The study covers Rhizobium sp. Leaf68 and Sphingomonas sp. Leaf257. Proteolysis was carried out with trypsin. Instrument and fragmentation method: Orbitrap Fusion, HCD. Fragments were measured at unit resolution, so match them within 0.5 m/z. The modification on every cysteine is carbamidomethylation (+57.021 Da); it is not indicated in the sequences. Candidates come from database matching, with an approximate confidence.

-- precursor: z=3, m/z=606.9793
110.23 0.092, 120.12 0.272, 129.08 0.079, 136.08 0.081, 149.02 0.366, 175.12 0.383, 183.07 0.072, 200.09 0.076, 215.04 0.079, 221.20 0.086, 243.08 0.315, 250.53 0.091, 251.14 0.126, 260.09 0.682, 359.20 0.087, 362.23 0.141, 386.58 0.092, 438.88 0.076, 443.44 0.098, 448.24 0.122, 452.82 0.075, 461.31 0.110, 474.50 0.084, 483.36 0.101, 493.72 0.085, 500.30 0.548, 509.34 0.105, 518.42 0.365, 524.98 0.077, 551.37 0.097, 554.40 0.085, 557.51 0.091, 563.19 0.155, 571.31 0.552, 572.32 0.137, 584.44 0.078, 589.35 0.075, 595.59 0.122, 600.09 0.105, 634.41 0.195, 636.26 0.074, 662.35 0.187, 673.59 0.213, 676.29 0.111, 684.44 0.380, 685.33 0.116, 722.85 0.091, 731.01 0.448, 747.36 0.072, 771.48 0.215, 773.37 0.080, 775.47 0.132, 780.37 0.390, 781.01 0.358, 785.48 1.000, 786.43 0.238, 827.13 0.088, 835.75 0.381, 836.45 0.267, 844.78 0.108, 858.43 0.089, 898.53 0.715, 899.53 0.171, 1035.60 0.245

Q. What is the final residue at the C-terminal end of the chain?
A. Arginine [R].

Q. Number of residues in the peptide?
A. The peptide is 15 residues long.

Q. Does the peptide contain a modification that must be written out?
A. No reportable modification.

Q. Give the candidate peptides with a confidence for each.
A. MQVDFYHLTIAPLDR
Match confidence: 99%
Competing matches: none

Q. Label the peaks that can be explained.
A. 175.12 y1; 500.30 y4; 571.31 y5; 684.44 y6; 785.48 y7; 898.53 y8; 1035.60 y9; 518.42 y9^2; 600.09 y10^2; 673.59 y11^2; 731.01 y12^2; 780.37 y13^2; 844.78 y14^2; 260.09 b2; 359.20 b3; 461.31 b7^2; 771.48 y13-18^2; 243.08 b2-17; 120.12 Imm-F; 136.08 Imm-Y; 572.32 y5+i; 685.33 y6+i; 786.43 y7+i; 899.53 y8+i

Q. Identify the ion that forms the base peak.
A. m/z 785.48 is identified as y7, representing the last 7 residues (TIAPLDR), charge 1+.

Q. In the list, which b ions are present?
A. b2, b3 and b7.

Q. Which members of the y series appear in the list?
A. y1, y4, y5, y6, y7, y8, y9, y10, y11, y12, y13 and y14.